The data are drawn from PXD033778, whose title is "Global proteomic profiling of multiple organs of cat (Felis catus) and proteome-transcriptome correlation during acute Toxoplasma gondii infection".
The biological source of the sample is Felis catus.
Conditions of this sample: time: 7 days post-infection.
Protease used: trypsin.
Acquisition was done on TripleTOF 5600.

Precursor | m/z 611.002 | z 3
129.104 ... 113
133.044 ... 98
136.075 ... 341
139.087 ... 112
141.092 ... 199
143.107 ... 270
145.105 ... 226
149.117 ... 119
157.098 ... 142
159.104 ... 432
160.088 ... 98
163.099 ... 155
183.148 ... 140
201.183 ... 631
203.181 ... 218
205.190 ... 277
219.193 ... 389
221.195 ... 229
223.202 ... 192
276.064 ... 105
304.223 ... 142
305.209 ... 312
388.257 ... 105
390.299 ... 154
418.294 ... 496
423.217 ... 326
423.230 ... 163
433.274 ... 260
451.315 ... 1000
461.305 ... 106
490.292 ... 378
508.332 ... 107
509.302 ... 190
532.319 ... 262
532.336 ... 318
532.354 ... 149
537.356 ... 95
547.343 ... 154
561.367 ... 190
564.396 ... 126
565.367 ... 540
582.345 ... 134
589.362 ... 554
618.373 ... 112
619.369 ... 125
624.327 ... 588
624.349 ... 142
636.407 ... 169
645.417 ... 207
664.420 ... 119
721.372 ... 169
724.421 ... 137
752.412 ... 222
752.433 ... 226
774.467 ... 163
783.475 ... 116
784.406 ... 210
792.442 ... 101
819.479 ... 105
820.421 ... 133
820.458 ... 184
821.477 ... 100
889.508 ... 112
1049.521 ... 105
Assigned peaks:
y1 +K[iTRAQ8plex] 451.315
y2 +N 565.367
y3 +A 636.407
y4 +F 783.475
b1 +[iTRAQ8plex]-I 418.294
b2 +N 532.336
b3 +I 645.417
b4 +E 774.467
y3-NH3 619.369
a1 390.299
imm. C(cam) 133.044
Peptide candidates:
1. [iTRAQ8plex]-INIENC[Carbamidomethyl]FANK[iTRAQ8plex] (99%)
Modifications: an iTRAQ 8-plex tag on the N-terminus, carbamidomethylation on C6 and an iTRAQ 8-plex tag on K10 | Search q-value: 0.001 | Protein match: Pregnancy zone protein-like (PZP, A0ABI7YCX2) | Protein positions: 556-565 | Protein's organism: Felis catus